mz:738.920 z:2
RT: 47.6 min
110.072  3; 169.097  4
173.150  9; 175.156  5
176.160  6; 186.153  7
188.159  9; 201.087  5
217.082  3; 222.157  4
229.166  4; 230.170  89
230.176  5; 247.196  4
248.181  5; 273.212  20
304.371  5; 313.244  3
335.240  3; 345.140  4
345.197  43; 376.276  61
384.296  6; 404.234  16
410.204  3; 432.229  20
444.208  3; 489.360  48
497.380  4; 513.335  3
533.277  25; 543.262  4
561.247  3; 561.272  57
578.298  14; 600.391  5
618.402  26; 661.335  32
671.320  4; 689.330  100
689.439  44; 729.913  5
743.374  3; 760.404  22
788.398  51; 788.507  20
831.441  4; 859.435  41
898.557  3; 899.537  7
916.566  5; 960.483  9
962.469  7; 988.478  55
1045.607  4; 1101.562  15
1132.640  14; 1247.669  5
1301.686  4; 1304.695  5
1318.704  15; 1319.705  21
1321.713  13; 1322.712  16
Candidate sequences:
* (+229.16)-DSEQVAELK(+229.16)	firm, 99%
Modified residues: a TMT 6/10/11-plex tag on the N-terminus and a TMT 6/10/11-plex tag on K9; Monoisotopic mass: 1475.8237 Da; Matched intensity: 80%; Bonds covered: 8 of 8; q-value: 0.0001; Protein match: General vesicular transport factor p115 (USO1, O60763); Organism: Homo sapiens; Stretches of unproven order: none
What each peak is:
689.330 → b4
230.170 → tag ion
376.276 → y1
561.272 → b3
988.478 → b7
788.398 → b5
489.360 → y2
689.439 → y4
345.197 → b1
859.435 → b6
661.335 → a4
618.402 → y3
533.277 → a3
760.404 → a5
788.507 → y5
432.229 → b2
404.234 → a2
1101.562 → b8
1132.640 → y8
960.483 → a7
899.537 → y6-NH3
916.566 → y6
729.913 → parent-H2O^2+
201.087 → internal AE
600.391 → y3-H2O
671.320 → b4-H2O
1045.607 → y7
345.140 → internal SEQ
831.441 → a6
543.262 → b3-H2O
444.208 → internal SEQV
217.082 → internal SE
898.557 → y6-H2O

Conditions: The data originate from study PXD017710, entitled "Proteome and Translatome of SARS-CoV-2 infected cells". The sample is from Homo sapiens. Experimental condition: run type: fraction series; material: cells; fraction: 1. Proteins were subjected to digestion with trypsin. The measurements used Q Exactive HF as the mass spectrometer and HCD for fragmentation.